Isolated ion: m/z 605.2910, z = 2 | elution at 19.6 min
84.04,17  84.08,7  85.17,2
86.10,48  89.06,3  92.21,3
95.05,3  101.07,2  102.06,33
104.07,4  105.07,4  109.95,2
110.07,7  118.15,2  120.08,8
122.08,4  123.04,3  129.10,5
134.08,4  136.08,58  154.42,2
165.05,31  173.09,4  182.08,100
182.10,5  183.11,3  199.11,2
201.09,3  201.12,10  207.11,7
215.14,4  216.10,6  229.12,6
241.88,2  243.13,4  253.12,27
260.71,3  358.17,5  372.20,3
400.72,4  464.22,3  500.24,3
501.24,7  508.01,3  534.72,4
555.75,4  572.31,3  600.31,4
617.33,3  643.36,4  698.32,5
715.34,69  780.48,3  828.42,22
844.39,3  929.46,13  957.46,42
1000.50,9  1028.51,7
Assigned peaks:
m/z 84.04: immonium E-H2O
m/z 86.10: immonium L/I
m/z 101.07: immonium Q
m/z 102.06: immonium E
m/z 136.08: immonium Y
m/z 173.09: int EA-CO
m/z 182.08: y1
m/z 201.09: int EA
m/z 201.12: int EV-CO
m/z 215.14: int LE-CO
m/z 216.10: b2
m/z 229.12: int EV
m/z 243.13: int LE
m/z 253.12: y2
m/z 358.17: b6++
m/z 372.20: b3
m/z 500.24: int REVD
m/z 501.24: b4
m/z 572.31: a5
m/z 600.31: b5
m/z 698.32: b6-NH3
m/z 715.34: b6
m/z 828.42: b7
m/z 929.46: a8
m/z 957.46: b8
m/z 1028.51: b9
Likeliest peptide: SQREVDLEAY, 99%
Molecular formula: C51H80N14O20
Calculated mass: 1208.5673 Da
Error: +0.1 ppm
Explained intensity: 77%
Bond coverage: 8 of 9
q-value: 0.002
Protein match: Tubulointerstitial nephritis antigen (TINAG, Q9UJW2)
Location: 25-34
Taxon: Homo sapiens
Neutral mass: 1208.567 Da
Order not shown by the fragments: S1-Q2

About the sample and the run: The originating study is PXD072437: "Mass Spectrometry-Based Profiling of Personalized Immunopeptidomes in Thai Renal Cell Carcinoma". Sample origin: Homo sapiens. Sample conditions: material: kidney tumour tissue; clinical group: renal cell carcinoma; extract: HLA class I immunopeptides (W6/32 immunoprecipitation); fraction: 1. Keep in mind that nobody digested this sample with a protease before measuring it. Analysis was carried out on Q Exactive HF.